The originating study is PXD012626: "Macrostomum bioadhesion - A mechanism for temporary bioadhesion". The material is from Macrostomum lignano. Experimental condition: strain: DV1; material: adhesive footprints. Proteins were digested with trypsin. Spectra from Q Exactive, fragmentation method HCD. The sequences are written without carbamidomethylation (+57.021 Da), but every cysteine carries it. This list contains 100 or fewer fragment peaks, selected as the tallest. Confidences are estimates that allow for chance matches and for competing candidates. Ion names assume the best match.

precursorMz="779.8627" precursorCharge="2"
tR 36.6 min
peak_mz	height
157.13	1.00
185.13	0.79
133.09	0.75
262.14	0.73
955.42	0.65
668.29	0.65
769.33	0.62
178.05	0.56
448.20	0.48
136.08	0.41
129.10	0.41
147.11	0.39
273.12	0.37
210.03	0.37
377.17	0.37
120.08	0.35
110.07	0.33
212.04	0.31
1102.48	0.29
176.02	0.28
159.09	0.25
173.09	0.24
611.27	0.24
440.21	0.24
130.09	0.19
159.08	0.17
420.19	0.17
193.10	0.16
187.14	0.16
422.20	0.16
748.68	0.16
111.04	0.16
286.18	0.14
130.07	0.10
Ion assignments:
147.11,y1 +K
262.14,y2 +D
377.17,y3 +D
448.20,y4 +A
611.27,y5 +Y
668.29,y6 +G
769.33,y7 +T
955.42,y8 +W
1102.48,y9 +F
185.13,b2 +LA
286.18,b3 +T
129.10,y1-H2O
130.09,y1-NH3
440.21,b5-NH3
157.13,a2
159.08,internal TG
173.09,internal AT
273.12,internal TGN
420.19,internal TGNF
120.08,imm(F)
136.08,imm(Y)
159.09,imm(W)
Putative peptide: LATGNFWTGYADDK, secure, 99%
Calculated mass: 1557.7100 Da
Error: +0.6 ppm
Intensity explained: 72%
Backbone bonds with an ion: 11 of 13
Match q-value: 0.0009
Measured neutral mass: 1557.711 Da